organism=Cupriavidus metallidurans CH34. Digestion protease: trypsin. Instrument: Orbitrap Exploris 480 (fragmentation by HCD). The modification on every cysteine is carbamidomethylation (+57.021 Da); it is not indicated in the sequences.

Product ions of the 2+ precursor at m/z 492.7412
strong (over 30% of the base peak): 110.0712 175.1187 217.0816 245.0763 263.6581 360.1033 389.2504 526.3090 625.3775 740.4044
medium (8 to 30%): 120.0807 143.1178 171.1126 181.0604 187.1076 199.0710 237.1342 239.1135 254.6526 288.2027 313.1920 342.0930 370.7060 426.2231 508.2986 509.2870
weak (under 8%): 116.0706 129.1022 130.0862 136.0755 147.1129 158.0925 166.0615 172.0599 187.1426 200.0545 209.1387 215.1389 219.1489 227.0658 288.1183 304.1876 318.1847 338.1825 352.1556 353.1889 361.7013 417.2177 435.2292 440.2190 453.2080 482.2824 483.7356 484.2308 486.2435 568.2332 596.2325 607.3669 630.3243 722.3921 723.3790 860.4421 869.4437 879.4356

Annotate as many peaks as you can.
y1 +R	175.1187
y2 +I	288.2027
y3 +T	389.2504
y4 +H	526.3090
y4^2	263.6581
y5 +V	625.3775
y5^2	313.1920
y6 +D	740.4044
y6^2	370.7060
y7 +E	869.4437
y7^2	435.2292
b2 +DE	245.0763
b3 +D	360.1033
b5 +VH	596.2325
y1-NH3	158.0925
y4-H2O	508.2986
y4-NH3	509.2870
y4-H2O^2	254.6526
y5-H2O	607.3669
y5-H2O^2	304.1876
y6-H2O	722.3921
y6-NH3	723.3790
y6-H2O^2	361.7013
y7-H2O^2	426.2231
b2-H2O	227.0658
b3-H2O	342.0930
a2	217.0816
a5	568.2332
parent-H2O^2	483.7356
parent-NH3^2	484.2308
internal-TI-CO	187.1426
internal-VH-CO	209.1387
internal-TI	215.1389
internal-VH	237.1342
internal-HT	239.1135
internal-VHT	338.1825
internal-DVHT	453.2080
H immonium	110.0712

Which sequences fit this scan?
DEDVHTIR
P(correct): 99%